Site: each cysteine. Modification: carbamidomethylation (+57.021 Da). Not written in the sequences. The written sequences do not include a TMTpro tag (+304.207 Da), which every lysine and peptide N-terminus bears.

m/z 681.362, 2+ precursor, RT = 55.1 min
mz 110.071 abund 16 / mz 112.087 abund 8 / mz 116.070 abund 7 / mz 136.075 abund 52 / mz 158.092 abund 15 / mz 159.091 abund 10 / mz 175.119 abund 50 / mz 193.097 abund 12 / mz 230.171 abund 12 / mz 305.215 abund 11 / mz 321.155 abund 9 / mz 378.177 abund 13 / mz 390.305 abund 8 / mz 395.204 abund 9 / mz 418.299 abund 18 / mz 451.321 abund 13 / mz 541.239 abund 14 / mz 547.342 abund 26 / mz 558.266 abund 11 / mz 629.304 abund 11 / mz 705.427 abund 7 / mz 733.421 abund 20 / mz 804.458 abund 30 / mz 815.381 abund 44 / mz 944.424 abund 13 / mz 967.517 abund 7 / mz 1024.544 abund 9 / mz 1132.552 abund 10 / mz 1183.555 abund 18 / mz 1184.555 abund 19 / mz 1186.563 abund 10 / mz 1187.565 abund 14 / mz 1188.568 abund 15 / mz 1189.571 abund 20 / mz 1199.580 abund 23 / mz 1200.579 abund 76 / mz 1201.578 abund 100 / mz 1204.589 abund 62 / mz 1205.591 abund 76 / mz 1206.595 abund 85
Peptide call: LEWAYGYR [99%]
Modified residues: only the fixed ones; Molecular formula: C59[13C]7H93N13[15N]2O16; Theoretical neutral mass: 1360.7100 Da; Explained intensity: 40%; Protein match: Echinoderm microtubule-associated protein-like 4 (EML4, Q9HC35); Location: 261-268; Neutral mass: 1360.709 Da; Stretches of unproven order: none
What each peak is: 112.087 imm. R-NH3, 136.075 imm. Y, 158.092 y1-NH3, 159.091 imm. W, 175.119 y1, 305.215 cleaved tag, 321.155 y2-NH3, 378.177 y3-NH3, 390.305 a1, 395.204 y3, 418.299 b1, 541.239 y4-NH3, 547.342 b2, 558.266 y4, 629.304 y5, 705.427 a3, 733.421 b3, 804.458 b4, 815.381 y6, 944.424 y7, 967.517 b5, 1024.544 b6

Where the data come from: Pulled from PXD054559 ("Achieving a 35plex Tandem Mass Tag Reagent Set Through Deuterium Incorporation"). Organism of origin: Homo sapiens. Sample conditions: material: cells. For digestion, trypsin was used. Fragmented using HCD.